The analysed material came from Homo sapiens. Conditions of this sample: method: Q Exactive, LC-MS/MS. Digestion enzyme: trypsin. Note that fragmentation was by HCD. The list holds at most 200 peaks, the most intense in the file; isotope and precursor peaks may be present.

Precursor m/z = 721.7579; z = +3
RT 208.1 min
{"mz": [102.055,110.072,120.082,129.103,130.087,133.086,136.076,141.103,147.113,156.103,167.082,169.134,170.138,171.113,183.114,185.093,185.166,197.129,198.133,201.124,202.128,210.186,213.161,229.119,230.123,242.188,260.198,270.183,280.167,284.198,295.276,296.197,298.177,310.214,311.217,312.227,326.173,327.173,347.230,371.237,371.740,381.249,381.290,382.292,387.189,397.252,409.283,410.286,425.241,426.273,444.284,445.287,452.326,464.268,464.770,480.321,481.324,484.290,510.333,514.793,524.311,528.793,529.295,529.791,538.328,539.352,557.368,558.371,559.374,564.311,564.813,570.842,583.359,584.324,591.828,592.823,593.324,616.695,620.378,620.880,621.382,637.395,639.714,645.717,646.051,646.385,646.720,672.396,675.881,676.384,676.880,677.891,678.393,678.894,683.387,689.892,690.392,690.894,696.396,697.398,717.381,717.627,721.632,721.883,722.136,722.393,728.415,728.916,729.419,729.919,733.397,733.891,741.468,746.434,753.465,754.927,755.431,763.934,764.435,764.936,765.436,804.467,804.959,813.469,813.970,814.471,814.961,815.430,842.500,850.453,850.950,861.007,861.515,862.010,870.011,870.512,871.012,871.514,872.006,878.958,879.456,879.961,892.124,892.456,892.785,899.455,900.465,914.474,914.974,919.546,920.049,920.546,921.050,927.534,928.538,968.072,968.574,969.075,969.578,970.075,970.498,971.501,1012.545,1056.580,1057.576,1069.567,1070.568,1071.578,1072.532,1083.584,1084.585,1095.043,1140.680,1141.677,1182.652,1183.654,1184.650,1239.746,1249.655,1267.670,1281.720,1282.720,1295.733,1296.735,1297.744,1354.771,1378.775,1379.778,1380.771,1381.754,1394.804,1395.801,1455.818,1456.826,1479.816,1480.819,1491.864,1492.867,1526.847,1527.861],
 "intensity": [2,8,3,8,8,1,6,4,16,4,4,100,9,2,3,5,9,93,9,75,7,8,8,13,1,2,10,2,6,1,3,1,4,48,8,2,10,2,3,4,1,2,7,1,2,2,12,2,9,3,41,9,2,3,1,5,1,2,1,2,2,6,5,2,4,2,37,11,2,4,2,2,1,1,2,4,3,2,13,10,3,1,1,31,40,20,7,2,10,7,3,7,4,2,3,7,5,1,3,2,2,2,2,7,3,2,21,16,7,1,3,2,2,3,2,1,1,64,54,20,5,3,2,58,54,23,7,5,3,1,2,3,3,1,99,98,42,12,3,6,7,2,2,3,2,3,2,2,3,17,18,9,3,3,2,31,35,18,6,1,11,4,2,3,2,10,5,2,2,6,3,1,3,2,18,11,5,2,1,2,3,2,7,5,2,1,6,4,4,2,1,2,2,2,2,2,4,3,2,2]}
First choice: DIPVLVATDVAARGLDIPSIK 99%
PTMs: none
Molecular formula: C97H167N25O30
Theoretical neutral mass: 2162.2311 Da
Error: +9.6 ppm
Intensity explained: 82%
Bond coverage: 17 of 20
Protein match: ATP-dependent RNA helicase DDX42 (DDX42, Q86XP3)
Protein's organism: Homo sapiens
Residues the ladder does not order: D1-I2, A11-R13
Identified fragments: 129.103 = y1-H2O | 130.087 = y1-NH3 | 147.113 = y1 | 167.082 = internal PS-H2O | 169.134 = internal PV-CO | 170.138 = internal PV-CO 13C | 171.113 = internal VA | 185.093 = internal PS | 185.166 = internal VL-CO | 197.129 = internal PV | 198.133 = internal PV 13C | 201.124 = a2 | 202.128 = a2 13C | 213.161 = internal VL | 229.119 = b2 | 230.123 = b2 13C | 242.188 = y2-H2O | 260.198 = y2 | 270.183 = y5-H2O++ | 284.198 = internal LVA | 298.177 = a3 | 310.214 = internal IPV | 311.217 = internal IPV 13C | 312.227 = internal VLV | 326.173 = b3 | 327.173 = b3 13C | 347.230 = y3 | 387.189 = internal VATD | 409.283 = internal PVLV | 410.286 = internal PVLV 13C | 425.241 = b4 | 426.273 = y4-H2O | 444.284 = y4 | 445.287 = y4 13C | 480.321 = internal PVLVA | 481.324 = internal PVLVA 13C | 510.333 = a5 | 538.328 = b5 | 539.352 = y5-H2O | 557.368 = y5 | 558.371 = y5 13C | 559.374 = y5 13C2 | 570.842 = y11++ | 620.378 = y12++ | 620.880 = y12++ 13C | 621.382 = y12++ 13C2 | 637.395 = b6 | 645.717 = y19+++ | 646.051 = y19+++ 13C | 646.385 = y19+++ 13C2 | 646.720 = y19+++ 13C3 | 672.396 = y6 | 677.891 = y13++ | 678.393 = y13++ 13C | 678.894 = y13++ 13C2 | 689.892 = b14++ | 690.392 = b14++ 13C | 690.894 = b14++ 13C2 | 728.415 = y14++ | 728.916 = y14++ 13C | 729.419 = y14++ 13C2 | 729.919 = y14++ 13C3 | 746.434 = b15++ | 754.927 = y15-H2O++ | 755.431 = y15-H2O++ 13C | 763.934 = y15++ | 764.435 = y15++ 13C | 764.936 = y15++ 13C2 | 765.436 = y15++ 13C3 | 804.467 = y16-H2O++ | 813.469 = y16++ | 813.970 = y16++ 13C | 814.471 = y16++ 13C2 | 842.500 = y8 | 861.007 = y17-H2O++ | 861.515 = y17-H2O++ 13C | 862.010 = y17-H2O++ 13C2 | 870.011 = y17++ | 870.512 = y17++ 13C | 871.012 = y17++ 13C2 | 871.514 = y17++ 13C3 | 919.546 = y18++ | 920.049 = y18++ 13C | 920.546 = y18++ 13C2 | 921.050 = y18++ 13C3 | 968.072 = y19++ | 968.574 = y19++ 13C | 969.075 = y19++ 13C2 | 969.578 = y19++ 13C3 | 1140.680 = y11 | 1141.677 = y11 13C | 1239.746 = y12 | 1354.771 = y13 | 1378.775 = b14 | 1379.778 = b14 13C | 1380.771 = b14 13C2 | 1455.818 = y14 | 1456.826 = y14 13C | 1491.864 = b15 | 1492.867 = b15 13C | 1526.847 = y15 | 1527.861 = y15 13C